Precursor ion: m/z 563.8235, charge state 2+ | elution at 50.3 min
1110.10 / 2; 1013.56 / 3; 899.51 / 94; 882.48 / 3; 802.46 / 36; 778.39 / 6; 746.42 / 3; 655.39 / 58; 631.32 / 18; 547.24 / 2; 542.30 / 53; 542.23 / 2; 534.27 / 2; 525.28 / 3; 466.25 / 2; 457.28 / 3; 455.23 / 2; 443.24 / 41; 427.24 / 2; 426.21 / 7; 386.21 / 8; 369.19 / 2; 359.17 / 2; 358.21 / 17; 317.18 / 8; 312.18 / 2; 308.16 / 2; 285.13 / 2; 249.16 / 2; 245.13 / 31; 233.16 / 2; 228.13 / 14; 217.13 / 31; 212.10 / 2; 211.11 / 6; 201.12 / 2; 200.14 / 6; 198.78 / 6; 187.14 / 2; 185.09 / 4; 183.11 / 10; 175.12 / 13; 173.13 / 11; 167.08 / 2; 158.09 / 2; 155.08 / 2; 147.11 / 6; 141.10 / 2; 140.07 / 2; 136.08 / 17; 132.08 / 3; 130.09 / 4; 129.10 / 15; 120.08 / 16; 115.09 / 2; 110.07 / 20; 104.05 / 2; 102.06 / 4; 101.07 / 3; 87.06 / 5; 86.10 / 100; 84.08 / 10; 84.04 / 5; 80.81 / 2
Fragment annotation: imm. L/I (86.10), imm. N (87.06), imm. F (120.08), internal GP (155.08), y1-NH3 (158.09), y1 (175.12), a2 (200.14), b2-NH3 (211.11), internal NP (212.10), internal PF-CO (217.13), b2 (228.13), internal PF (245.13), b3-NH3 (308.16), internal PFL (358.21), internal NPF (359.17), y3-NH3 (369.19), y3 (386.21), y4-NH3 (426.21), y4 (443.24), b4-NH3 (455.23), internal PFLV (457.28), y5-NH3 (525.28), y5 (542.30), y6 (655.39), y7 (802.46), y8-NH3 (882.48), y8 (899.51), y9 (1013.56)
First choice: INPFLVGPNR (confident, 99%)
Mods: none
Elemental formula: C52H83N15O13
Theoretical neutral mass: 1125.6295 Da
Explained intensity: 75%
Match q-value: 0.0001
Protein match: Heterogeneous nuclear ribonucleoprotein l (Hnrnp l), putative (A0A3Q0KBW8)
Protein positions: 104-113
Taxon: Schistosoma mansoni
Neutral mass: 1125.632 Da
Order not shown by the fragments: P8-N9

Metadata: Material from Schistosoma mansoni was analysed. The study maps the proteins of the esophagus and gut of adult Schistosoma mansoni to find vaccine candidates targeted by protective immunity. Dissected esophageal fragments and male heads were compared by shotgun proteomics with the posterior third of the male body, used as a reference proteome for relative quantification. Recorded for this sample: material: esophageal fragment; time: adult, 45 days after mouse infection. Protease used: trypsin.